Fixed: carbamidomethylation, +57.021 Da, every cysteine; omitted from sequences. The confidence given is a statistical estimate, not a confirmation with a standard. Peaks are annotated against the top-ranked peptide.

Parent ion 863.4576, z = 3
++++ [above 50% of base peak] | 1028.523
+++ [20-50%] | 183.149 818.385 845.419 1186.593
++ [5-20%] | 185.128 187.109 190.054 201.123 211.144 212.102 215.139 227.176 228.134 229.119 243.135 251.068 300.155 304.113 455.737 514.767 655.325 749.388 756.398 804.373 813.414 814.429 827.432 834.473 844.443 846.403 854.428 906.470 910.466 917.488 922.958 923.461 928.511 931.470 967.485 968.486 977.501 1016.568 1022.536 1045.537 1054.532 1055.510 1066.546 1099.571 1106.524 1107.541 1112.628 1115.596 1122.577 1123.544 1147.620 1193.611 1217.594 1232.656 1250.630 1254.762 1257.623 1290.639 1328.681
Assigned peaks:
* 514.767 = y8++
* 655.325 = y5
* 749.388 = b6
* 814.429 = y22+++
* 818.385 = y6
* 931.470 = y7
* 977.501 = b8
* 1028.523 = y8
* 1066.546 = y20-H2O++
* 1099.571 = y9
* 1147.620 = b10
* 1186.593 = y10
* 1257.623 = y11
* 1328.681 = y12
Suggested sequence: FKYPNVIDVALAASAPIYMTTFR
Estimated probability: 0.99
Molecular formula: C122H186N28O32S | Calculated monoisotopic mass: 2587.3509 Da | Explained intensity: 37% | Backbone bonds with an ion: 12 of 22 | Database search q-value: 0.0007 | Stretches of unproven order: K2-V6, I7-D8, V9-A10, M19-R23

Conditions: Material from Pocillopora acuta was analysed. Experimental condition: material: whole larvae (pool of 10); time: stage 4 settler. Proteins were digested with trypsin. The instrument in this experiment was Q Exactive HF; ions were fragmented by HCD.